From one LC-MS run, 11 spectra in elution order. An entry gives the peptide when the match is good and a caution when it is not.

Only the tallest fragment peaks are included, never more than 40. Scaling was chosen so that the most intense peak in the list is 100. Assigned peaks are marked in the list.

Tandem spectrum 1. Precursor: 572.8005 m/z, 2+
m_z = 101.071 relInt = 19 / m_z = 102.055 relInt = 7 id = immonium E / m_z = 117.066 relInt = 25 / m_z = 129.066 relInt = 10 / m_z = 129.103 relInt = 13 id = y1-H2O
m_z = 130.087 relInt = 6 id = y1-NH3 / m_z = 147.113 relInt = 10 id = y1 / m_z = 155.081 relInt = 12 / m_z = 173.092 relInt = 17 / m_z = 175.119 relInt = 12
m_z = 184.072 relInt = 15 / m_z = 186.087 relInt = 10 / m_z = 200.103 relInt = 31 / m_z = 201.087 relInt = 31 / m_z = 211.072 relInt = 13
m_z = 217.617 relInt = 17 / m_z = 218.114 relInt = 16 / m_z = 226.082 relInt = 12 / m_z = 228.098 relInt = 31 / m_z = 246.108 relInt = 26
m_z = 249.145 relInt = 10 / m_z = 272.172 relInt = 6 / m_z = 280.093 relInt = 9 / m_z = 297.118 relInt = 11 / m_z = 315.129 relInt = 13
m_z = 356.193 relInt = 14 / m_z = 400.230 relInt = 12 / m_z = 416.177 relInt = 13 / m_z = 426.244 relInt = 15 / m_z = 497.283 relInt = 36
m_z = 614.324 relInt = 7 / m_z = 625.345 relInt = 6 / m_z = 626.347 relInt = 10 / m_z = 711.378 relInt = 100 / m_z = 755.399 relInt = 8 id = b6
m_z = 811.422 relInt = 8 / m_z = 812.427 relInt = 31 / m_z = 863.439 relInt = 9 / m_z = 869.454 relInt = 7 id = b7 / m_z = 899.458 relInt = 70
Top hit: VRIEAE(cam)NEK
Probability: 15%
Close rivals: VRIE(cam)AENEK 10%; (cam)-VRIEAENEK 5%
Too few site-determining ions to place the modification firmly.

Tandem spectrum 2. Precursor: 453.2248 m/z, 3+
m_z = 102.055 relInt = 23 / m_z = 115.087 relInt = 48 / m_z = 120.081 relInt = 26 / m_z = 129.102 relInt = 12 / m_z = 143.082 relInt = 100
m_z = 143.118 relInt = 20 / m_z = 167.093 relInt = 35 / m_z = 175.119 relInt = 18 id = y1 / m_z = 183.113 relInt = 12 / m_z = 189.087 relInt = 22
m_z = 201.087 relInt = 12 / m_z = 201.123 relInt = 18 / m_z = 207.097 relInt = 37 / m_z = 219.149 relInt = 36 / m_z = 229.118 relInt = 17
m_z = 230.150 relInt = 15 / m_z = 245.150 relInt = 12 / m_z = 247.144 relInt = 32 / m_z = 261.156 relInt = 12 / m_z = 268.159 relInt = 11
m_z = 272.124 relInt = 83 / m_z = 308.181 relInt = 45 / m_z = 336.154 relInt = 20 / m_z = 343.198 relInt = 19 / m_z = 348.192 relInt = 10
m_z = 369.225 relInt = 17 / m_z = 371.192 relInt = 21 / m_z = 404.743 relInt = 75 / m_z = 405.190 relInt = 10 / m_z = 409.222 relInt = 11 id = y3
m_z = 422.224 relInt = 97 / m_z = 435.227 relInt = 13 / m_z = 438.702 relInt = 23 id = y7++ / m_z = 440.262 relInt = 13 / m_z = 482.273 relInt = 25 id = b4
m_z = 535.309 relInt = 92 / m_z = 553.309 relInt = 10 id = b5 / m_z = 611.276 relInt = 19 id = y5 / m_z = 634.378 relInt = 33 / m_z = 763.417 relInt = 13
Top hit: RLPDAH(cam)SDYAR
Probability: 75%

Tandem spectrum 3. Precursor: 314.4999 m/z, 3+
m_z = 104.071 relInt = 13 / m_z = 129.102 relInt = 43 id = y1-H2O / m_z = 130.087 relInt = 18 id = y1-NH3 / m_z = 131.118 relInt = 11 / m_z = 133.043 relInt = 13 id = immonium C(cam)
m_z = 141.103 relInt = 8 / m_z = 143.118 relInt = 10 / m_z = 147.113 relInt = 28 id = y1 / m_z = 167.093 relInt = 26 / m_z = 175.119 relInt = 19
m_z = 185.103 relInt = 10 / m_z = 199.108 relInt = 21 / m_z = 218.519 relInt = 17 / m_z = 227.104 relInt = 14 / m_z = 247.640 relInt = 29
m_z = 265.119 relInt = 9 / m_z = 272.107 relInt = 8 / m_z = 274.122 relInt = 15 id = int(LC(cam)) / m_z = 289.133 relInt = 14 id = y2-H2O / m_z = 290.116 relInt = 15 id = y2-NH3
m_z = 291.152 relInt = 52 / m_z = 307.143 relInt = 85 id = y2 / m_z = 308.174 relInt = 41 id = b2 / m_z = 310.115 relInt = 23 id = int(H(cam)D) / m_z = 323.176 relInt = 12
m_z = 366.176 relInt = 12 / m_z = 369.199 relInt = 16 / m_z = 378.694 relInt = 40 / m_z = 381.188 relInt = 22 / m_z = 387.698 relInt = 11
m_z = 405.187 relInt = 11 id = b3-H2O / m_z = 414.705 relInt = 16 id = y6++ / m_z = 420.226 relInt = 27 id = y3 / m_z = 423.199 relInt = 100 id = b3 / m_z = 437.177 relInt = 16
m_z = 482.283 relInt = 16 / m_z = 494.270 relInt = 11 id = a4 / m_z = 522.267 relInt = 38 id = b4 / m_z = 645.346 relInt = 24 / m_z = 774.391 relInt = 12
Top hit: IH(cam)DVLC(cam)K
Probability: 70%

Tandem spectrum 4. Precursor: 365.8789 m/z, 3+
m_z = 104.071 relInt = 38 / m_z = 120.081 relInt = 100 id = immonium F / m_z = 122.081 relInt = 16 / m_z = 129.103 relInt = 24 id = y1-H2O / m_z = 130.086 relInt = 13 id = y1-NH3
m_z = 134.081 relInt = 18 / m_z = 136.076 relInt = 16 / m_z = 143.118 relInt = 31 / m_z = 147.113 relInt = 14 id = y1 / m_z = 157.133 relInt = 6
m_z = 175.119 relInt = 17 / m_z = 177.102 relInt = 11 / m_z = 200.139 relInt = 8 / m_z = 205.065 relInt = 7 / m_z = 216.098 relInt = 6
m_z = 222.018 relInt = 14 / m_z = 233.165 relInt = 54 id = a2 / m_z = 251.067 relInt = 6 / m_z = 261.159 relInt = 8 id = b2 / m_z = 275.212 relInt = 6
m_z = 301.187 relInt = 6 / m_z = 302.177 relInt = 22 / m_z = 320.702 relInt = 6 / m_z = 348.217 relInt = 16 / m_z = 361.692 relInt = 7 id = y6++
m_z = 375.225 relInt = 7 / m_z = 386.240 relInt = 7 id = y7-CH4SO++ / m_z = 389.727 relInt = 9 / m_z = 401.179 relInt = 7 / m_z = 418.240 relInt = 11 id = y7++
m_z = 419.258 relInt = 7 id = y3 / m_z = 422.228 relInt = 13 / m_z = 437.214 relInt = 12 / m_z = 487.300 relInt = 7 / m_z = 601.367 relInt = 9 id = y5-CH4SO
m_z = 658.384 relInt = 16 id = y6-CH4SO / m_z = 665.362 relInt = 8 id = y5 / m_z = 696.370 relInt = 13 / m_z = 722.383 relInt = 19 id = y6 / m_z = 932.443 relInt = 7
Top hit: LFIGM(ox)VSK(cam)K
Probability: 65%

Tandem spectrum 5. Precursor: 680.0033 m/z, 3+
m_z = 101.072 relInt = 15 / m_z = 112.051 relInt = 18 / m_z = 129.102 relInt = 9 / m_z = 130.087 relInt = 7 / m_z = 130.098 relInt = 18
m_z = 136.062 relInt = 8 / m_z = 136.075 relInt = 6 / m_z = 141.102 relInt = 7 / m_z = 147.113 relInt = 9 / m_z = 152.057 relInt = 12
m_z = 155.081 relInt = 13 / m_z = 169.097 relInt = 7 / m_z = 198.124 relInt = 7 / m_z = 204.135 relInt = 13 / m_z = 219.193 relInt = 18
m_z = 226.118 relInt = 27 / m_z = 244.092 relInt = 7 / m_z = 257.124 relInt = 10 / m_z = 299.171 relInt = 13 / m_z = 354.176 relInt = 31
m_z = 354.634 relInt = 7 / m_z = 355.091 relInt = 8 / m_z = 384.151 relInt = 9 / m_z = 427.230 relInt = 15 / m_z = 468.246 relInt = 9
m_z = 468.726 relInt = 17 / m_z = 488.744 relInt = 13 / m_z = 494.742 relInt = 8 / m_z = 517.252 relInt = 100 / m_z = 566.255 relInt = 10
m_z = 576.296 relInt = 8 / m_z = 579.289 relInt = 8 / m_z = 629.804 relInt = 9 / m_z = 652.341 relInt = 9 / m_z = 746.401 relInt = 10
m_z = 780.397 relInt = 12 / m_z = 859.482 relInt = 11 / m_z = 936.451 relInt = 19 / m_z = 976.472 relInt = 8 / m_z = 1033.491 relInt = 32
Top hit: no peptide assigned

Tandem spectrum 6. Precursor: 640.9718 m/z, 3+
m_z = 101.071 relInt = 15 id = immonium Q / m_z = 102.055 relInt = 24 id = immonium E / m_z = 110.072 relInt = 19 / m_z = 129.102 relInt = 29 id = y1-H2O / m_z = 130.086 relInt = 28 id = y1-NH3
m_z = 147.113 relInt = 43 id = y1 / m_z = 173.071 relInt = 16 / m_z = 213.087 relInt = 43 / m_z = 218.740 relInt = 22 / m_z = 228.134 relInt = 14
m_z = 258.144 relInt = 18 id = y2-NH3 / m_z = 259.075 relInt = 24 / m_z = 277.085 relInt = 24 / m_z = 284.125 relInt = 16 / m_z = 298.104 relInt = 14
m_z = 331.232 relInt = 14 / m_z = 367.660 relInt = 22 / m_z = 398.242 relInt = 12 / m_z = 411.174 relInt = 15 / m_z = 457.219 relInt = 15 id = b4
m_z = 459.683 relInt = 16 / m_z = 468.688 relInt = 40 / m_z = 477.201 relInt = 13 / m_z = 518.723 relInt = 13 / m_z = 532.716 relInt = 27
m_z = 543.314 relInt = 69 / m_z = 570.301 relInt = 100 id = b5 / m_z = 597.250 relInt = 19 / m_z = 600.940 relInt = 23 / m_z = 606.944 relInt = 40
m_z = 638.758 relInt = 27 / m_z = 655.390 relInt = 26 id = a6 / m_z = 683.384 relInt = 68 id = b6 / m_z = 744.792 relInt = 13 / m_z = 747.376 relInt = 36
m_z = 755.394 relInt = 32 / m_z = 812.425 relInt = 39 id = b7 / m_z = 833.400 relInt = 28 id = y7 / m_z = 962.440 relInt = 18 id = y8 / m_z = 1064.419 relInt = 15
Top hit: (cam)-RGDALIEM(ox)ESEQDVQK
Probability: 20%
Close rivals: RGD(cam)ALIEM(ox)ESEQDVQK 15%
Too few site-determining ions to place the modification firmly.

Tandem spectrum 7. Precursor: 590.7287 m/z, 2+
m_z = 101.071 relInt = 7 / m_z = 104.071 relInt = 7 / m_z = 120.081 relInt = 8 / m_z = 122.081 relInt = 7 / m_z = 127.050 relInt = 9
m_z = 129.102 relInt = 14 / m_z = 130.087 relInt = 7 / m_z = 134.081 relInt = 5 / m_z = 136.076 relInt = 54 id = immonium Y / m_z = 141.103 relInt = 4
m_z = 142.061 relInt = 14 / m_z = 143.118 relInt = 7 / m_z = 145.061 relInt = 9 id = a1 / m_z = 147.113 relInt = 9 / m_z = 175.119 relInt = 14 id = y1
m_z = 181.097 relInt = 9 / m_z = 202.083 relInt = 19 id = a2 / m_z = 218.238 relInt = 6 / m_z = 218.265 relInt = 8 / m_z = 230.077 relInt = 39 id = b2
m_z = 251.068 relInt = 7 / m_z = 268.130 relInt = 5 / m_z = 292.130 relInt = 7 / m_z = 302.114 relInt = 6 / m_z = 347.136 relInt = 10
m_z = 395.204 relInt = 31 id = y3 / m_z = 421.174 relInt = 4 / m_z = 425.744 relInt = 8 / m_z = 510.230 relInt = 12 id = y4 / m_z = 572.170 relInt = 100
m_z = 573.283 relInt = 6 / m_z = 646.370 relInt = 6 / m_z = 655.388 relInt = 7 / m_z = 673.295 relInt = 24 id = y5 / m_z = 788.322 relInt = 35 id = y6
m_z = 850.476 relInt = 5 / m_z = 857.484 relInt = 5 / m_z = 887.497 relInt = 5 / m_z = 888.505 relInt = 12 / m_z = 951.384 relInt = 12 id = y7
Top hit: (cam)-DGYDYDGYR
Probability: 55%
Close rivals: D(cam)GYDYDGYR 15%
Too few site-determining ions to place the modification firmly.

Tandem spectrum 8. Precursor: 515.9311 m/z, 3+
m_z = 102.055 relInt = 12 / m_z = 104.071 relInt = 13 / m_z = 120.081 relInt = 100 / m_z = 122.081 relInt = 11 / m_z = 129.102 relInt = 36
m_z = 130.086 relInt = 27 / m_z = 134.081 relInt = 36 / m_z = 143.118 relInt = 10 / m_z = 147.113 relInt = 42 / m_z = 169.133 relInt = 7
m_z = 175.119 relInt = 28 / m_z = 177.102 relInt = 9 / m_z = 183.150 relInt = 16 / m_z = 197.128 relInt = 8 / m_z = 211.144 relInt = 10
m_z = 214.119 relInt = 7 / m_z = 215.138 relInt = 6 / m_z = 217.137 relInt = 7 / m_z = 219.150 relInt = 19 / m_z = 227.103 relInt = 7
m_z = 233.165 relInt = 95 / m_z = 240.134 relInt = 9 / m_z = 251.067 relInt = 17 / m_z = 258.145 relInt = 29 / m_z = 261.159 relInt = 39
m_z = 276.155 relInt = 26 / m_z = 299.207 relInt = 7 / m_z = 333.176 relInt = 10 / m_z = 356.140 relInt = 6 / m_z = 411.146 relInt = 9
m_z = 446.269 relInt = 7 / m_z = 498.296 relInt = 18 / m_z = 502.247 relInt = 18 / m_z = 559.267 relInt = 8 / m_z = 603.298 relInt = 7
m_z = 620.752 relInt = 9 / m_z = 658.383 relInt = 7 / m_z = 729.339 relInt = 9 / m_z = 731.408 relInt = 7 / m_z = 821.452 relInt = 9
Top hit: unknown

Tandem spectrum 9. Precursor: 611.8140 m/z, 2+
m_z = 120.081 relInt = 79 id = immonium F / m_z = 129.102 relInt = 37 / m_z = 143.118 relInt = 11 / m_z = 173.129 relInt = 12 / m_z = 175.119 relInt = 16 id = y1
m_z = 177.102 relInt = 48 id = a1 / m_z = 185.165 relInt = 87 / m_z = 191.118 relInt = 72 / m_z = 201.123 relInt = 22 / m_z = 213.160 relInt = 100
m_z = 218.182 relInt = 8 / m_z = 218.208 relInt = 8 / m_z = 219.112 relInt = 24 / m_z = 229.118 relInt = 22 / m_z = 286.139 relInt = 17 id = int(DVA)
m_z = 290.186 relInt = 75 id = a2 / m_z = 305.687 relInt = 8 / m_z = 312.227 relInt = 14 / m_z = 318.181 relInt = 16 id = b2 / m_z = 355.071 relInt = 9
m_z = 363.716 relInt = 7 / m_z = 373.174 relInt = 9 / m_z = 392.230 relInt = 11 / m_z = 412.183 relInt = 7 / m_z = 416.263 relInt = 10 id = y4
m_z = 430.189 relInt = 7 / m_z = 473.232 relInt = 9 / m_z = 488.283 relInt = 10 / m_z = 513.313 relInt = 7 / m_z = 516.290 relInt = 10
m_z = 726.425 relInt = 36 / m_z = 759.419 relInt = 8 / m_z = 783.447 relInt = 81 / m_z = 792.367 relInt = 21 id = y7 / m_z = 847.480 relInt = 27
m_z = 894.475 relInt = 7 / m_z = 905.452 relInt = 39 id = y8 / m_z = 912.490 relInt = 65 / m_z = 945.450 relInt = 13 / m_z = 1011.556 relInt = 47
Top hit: (cam)-FLIC(cam)TDVAAR
Probability: 35%

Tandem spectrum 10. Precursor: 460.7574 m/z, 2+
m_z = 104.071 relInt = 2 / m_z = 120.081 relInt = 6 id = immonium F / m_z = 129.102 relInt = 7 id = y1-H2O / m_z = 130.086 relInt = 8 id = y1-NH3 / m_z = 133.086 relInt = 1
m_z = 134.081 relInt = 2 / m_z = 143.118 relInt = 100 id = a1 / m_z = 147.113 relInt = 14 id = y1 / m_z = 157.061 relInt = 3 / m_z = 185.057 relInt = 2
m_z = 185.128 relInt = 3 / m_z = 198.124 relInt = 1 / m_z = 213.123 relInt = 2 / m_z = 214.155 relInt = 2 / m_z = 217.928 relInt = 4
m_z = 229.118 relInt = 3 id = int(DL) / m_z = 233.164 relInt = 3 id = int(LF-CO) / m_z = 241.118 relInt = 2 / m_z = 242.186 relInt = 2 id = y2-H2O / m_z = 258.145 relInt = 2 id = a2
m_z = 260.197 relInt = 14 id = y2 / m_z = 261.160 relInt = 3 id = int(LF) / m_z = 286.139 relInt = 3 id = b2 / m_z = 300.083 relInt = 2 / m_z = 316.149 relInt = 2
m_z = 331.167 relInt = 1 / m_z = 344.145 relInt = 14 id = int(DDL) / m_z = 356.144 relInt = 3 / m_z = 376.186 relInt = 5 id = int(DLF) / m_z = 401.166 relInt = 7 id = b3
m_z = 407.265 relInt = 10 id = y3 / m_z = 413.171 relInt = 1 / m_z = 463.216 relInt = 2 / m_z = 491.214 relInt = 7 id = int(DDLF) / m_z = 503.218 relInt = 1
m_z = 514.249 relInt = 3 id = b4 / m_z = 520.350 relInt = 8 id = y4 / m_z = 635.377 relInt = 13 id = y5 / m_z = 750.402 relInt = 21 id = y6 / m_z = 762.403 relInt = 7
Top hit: (cam)-LDDLFLK
Probability: 90%
Elemental formula: C43H69N9O13; Error: -1.3 ppm; Matched intensity: 85%; Protein: Leucine-rich PPR motif-containing protein, mitochondrial (LRPPRC, P42704); Protein's organism: Homo sapiens

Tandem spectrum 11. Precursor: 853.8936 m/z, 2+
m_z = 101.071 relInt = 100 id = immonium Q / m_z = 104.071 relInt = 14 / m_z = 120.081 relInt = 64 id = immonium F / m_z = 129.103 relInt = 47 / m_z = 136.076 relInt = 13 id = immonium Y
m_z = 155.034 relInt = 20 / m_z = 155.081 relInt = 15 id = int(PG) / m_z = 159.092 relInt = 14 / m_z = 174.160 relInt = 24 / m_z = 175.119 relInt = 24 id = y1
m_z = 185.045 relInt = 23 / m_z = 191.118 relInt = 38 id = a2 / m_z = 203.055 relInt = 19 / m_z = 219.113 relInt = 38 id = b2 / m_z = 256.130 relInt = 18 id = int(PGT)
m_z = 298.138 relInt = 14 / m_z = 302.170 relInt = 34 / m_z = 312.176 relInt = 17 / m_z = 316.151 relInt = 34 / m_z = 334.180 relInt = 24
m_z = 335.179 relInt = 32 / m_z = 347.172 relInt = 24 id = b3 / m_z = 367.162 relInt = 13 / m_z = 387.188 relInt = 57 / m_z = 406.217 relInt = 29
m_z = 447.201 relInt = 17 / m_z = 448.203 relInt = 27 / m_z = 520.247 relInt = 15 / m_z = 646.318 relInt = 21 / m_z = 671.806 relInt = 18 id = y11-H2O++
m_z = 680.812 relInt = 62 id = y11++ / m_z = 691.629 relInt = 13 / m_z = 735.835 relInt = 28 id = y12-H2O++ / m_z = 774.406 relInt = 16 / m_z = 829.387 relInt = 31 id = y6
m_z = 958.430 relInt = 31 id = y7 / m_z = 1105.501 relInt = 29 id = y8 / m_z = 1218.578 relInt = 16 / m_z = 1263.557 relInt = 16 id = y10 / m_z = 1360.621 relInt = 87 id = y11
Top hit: FAQPGTFEFE(cam)YASR
Probability: 70%

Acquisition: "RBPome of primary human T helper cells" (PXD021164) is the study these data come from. Source species: Homo sapiens. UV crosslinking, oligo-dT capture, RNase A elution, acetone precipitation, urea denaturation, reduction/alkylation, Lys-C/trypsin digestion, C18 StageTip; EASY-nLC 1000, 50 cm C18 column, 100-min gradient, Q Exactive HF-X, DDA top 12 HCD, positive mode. The sample: material: CD4+ T helper cells (TH0 culture); treatment: UV crosslinking; extract: oligo-dT RNA interactome capture eluate, RNase treated. The protease used was trypsin. Ion dissociation was performed by HCD.